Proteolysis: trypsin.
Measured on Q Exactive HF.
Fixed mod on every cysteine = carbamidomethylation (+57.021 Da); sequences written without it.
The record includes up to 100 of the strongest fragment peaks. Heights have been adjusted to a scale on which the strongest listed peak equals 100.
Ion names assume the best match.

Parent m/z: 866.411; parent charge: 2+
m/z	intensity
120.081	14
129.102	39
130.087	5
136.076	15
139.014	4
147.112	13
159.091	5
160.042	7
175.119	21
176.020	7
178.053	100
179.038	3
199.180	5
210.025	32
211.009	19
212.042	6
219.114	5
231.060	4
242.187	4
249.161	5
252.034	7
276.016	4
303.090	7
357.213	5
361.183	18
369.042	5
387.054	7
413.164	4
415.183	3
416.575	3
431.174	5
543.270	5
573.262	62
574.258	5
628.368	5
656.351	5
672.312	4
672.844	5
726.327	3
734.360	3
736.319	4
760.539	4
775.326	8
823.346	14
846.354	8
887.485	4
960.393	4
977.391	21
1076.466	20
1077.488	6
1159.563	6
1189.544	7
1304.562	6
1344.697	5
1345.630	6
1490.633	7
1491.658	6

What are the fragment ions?
175.119 -> y1+, 361.183 -> y3+, 573.262 -> y5+, 775.326 -> y7+, 846.354 -> y8+, 977.391 -> y9+, 1076.466 -> y10+, 1189.544 -> y11+, 1304.562 -> y12+, 1490.633 -> y14+, 242.187 -> b2+, 357.213 -> b3+, 543.270 -> b5+, 656.351 -> b6+, 1159.563 -> b11+, 628.368 -> a6+, 415.183 -> int IDAD

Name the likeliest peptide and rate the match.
{"KIDADIVMASDPDADR": "99%"}

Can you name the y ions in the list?
y1, y3, y5, y7, y8, y9, y10, y11, y12 and y14.